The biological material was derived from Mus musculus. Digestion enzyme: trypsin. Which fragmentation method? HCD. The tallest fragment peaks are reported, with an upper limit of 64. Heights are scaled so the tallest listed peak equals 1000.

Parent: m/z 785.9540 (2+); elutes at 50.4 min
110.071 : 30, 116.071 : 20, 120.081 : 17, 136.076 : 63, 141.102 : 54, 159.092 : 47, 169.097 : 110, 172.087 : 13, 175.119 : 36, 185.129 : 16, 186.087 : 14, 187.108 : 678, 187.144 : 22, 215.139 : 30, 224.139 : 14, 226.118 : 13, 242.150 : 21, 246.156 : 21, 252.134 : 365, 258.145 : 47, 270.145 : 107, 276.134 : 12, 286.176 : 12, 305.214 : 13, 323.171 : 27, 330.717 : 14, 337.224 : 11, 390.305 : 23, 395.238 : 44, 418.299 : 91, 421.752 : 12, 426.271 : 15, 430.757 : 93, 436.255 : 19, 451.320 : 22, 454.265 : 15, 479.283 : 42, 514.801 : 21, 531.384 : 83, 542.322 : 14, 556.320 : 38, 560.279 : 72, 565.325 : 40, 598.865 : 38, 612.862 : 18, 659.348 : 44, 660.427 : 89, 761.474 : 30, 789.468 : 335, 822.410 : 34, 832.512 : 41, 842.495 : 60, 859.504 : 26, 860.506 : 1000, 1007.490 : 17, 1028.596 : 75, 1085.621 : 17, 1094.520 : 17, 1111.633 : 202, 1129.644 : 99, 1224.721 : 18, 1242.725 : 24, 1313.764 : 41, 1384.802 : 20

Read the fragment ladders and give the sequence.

The precursor at m/z 785.9540 with charge 2+ has a neutral mass of 1569.893 Da.

b series, N-terminal residue first, counted from a proton (1.007):
b1 418.299: +417.292 = L/I with the terminal +304.21
b2 531.384: +113.085 = L/I
b3 660.427: +129.043 = E
b4 789.468: +129.041 = E
b5 860.506: +71.038 = A
b7 1028.596: +168.090 = a gap (could be A + P, in either order)
b8 1129.644: +101.048 = T
b9 1242.725: +113.081 = L/I
b10 1313.764: +71.039 = A
b11 1384.802: +71.038 = A
MH+ less water exceeds the last b ion by 168.09, corresponding to a gap (could be A + P, in either order)

What the steps support is [+304.2071]-LLEEA<gap 168.090>TLAA<gap 168.09>; they leave the rest open. I and L are not distinguished.

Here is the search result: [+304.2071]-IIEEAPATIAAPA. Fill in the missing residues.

168.090 = PA (calculated 168.090)
168.09 = PA (calculated 168.090)
The whole peptide comes to 1569.894 Da, against 1569.893 measured.

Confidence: near certain
Annotated peaks: 169.097 is y2-H2O, 185.129 is internal IA, 187.108 is y2, 187.144 is internal TI-CO, 215.139 is internal TI, 252.134 is internal PAT-H2O, 258.145 is y3, 270.145 is internal PAT, 286.176 is internal ATI, 305.214 is intact tag, 390.305 is a1, 418.299 is b1, 454.265 is internal PATIA, 531.384 is b2, 660.427 is b3, 761.474 is a4, 789.468 is b4, 832.512 is a5, 842.495 is b5-H2O, 860.506 is b5, 1028.596 is b7, 1111.633 is b8-H2O, 1129.644 is b8, 1224.721 is b9-H2O, 1242.725 is b9, 1313.764 is b10, 1384.802 is b11